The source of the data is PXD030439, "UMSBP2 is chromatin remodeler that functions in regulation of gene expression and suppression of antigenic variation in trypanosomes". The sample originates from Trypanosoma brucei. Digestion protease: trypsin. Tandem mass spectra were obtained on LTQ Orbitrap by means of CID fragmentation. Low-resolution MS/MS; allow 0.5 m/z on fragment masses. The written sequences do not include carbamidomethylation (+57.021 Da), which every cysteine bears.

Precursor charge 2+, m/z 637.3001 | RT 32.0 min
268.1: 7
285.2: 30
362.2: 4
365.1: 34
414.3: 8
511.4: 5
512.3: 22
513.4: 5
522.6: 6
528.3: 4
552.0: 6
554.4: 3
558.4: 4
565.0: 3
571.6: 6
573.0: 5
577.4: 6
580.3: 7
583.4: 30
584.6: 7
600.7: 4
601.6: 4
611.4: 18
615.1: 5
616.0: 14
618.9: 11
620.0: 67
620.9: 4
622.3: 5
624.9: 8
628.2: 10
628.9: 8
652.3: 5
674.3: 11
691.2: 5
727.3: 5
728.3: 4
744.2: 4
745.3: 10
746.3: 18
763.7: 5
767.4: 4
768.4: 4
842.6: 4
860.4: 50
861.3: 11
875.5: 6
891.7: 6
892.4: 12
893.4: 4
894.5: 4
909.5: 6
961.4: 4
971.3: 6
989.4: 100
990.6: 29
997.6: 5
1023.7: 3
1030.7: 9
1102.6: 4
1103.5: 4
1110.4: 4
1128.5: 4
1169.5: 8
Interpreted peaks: 365.1 (y3), 512.3 (y4), 583.4 (y5), 746.3 (y6), 860.4 (y7), 989.4 (y8), 1102.6 (y9), 552.0 (y9 2+), 580.3 (y10 2+), 285.2 (b3), 414.3 (b4), 528.3 (b5), 691.2 (b6), 909.5 (b8), 268.1 (b3-NH3), 674.3 (b6-NH3), 745.3 (b7-NH3), 892.4 (b8-NH3), 1110.4 (b10-NH3), 628.2 (precursor-H2O 2+), 513.4 (y4 isotope), 584.6 (y5 isotope), 861.3 (y7 isotope), 893.4 (b8-NH3 isotope), 990.6 (y8 isotope)
Rank 1: NGLENYAFSMK (0.99)
Molecular formula: C56H84N14O18S
Precursor error: +3.7 ppm
Explained intensity: 60%
Bonds covered: 8 of 10
Precursor neutral mass: 1272.586 Da
Order taken from the database: S9-K11